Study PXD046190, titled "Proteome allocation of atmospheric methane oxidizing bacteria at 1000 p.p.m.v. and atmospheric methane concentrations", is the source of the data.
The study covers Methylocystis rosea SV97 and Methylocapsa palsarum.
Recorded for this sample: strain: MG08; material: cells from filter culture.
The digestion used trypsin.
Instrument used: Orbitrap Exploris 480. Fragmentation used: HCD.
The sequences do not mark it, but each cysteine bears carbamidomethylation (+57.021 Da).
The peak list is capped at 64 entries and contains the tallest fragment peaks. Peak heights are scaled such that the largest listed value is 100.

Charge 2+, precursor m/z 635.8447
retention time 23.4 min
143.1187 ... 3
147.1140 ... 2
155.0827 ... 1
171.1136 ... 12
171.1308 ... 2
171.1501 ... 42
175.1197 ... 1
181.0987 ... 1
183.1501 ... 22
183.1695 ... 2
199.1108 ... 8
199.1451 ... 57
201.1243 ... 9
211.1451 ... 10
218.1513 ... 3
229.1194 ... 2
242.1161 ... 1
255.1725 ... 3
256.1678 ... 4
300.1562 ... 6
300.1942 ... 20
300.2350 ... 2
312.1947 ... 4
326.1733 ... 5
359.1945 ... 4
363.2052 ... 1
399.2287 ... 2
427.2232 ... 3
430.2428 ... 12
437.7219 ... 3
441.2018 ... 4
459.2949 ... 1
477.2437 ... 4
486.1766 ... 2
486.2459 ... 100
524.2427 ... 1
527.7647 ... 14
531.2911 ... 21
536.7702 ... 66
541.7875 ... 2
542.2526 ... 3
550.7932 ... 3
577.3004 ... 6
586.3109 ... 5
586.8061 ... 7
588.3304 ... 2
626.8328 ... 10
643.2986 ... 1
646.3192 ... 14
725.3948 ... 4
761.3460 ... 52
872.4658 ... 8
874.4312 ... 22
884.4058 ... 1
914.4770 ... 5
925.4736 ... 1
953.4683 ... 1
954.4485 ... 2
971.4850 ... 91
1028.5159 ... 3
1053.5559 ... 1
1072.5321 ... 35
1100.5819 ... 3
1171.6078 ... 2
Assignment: VVTPIDDTPASR - 0.90
Modified residues: none
Elemental formula: C54H91N15O20
Monoisotopic mass: 1269.6565 Da
Precursor error: +14.4 ppm
Share of listed intensity explained: 88%
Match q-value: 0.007
Observed mass: 1269.675 Da
Peaks accounted for: y1 at 175.1197, y4 at 430.2428, y5 at 531.2911, y6 at 646.3192, y7 at 761.3460, y8 at 874.4312, y8^2 at 437.7219, y9 at 971.4850, y9^2 at 486.2459, y10 at 1072.5321, y10^2 at 536.7702, y11 at 1171.6078, b2 at 199.1451, b3 at 300.1942, y9-H2O at 953.4683, y9-H2O^2 at 477.2437, y10-H2O^2 at 527.7647, y11-H2O^2 at 577.3004, a2 at 171.1501, prec-H2O^2 at 626.8328, int(TP-CO) at 171.1136, int(TP-H2O) at 181.0987, int(PI-CO) at 183.1501, int(TP) at 199.1108, int(VT) at 201.1243, int(PI) at 211.1451, int(ID) at 229.1194, int(TPI) at 312.1947, int(PID) at 326.1733, int(TPID) at 427.2232, int(PIDD) at 441.2018, int(PIDDT) at 542.2526